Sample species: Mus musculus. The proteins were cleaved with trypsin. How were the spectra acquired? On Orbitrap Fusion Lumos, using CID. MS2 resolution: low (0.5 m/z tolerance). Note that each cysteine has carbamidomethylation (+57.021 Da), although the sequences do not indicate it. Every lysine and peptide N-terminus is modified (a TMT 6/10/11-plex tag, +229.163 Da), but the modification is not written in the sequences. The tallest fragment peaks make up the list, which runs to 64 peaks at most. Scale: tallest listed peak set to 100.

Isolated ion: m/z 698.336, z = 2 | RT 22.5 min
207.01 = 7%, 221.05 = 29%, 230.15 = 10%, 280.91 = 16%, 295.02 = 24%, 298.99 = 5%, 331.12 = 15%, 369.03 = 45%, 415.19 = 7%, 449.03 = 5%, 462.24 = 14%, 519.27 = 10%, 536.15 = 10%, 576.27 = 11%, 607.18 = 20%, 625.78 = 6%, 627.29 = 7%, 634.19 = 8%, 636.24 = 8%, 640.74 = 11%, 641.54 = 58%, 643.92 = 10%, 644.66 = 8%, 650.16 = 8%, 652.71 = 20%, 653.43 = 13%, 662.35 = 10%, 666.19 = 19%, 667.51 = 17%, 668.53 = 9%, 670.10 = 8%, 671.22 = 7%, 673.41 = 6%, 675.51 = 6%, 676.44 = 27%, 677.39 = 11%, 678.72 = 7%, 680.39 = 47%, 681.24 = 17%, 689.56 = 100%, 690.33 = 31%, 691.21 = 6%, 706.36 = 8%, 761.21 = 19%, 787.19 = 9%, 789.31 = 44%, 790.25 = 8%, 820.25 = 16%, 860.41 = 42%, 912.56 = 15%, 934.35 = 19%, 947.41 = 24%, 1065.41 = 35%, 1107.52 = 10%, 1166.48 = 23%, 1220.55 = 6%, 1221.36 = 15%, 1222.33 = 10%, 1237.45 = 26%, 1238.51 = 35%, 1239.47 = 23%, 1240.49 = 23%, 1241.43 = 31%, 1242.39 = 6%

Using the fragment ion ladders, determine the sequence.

The precursor ion (m/z 698.336, charge 2+) has a neutral mass of 1394.657 Da.

y-ion series, C-terminus onward, starting at 19.018 (water plus a proton):
y 449.03: +430.01 = a gap, not read here
y 536.15: +87.12 = S
y 607.18: +71.03 = A
y 706.36: +99.18 = V
y 820.25: +113.89 = N
y 934.35: +114.10 = N
y 1065.41: +131.06 = M
From the last y ion to the intact peptide (MH+): 330.25 = T with the terminal +229.16

b series (read from the N-terminus; start 1.007, a proton):
b1 331.12: +330.11 = T with the terminal +229.16
b2 462.24: +131.12 = M
b3 576.27: +114.03 = N
b5 789.31: +213.04 = possibly G + R, or N + V (order not shown)
b6 860.41: +71.10 = A
b7 947.41: +87.00 = S
b8 1107.52: +160.11 = C(+57.02)
b9 1221.36: +113.84 = N
Gap between the last b ion and the whole peptide (MH+, less water): 156.29 = R

The peptide TMNNVASCNR is the match, with a theoretical mass of 1394.660 Da.

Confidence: 99%
Peaks accounted for:
331.12 b(1)
449.03 y(3)
462.24 b(2)
536.15 y(4)
576.27 b(3)
607.18 y(5)
662.35 a(4)
673.41 b(4)-NH3
689.56 prec-H2O²⁺
706.36 y(6)
789.31 b(5)
790.25 b(5) isotope
820.25 y(7)
860.41 b(6)
934.35 y(8)
947.41 b(7)
1065.41 y(9)
1107.52 b(8)
1221.36 b(9)
1222.33 b(9) isotope